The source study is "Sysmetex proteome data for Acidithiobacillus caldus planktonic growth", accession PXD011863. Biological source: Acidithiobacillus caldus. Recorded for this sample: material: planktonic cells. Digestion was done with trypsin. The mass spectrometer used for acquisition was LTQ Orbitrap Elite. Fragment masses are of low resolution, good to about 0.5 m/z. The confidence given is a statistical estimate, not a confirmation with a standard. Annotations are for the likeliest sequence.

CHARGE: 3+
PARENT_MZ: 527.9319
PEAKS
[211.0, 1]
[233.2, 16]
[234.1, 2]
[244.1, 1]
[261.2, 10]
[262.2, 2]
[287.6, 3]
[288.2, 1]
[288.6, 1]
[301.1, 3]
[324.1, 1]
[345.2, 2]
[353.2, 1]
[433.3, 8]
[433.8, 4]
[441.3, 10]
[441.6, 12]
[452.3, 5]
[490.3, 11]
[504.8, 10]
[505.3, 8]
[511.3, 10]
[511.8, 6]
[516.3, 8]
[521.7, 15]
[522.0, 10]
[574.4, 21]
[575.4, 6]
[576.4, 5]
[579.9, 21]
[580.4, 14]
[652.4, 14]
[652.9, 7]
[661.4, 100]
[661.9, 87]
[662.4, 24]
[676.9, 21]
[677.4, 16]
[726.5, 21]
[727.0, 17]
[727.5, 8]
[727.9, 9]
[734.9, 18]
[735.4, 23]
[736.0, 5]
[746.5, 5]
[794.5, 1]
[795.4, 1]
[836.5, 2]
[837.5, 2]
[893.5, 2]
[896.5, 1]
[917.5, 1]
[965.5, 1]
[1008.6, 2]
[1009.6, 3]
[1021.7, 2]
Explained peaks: 574.4 y5+ | 287.6 y5++ | 511.3 y9++ | 579.9 y10++ | 661.4 y11++ | 734.9 y12++ | 490.3 y12+++ | 261.2 b2+ | 746.5 b6+ | 1008.6 b8+ | 504.8 b8++ | 652.4 y11-H2O++ | 233.2 a2+ | 522.0 precursor-H2O+++ | 575.4 y5+ M+1
Putative peptide: LFYHGQFDSSRPK
Match probability: 99%
Other candidates: none in contention
Mods: none; Precursor mass error: +0.2 ppm; Explained intensity: 42%; Cleavages seen: 6 of 12; Protein's organism: Acidithiobacillus caldus; Stretches of unproven order: G5-Q6, F7-D8, S9-K13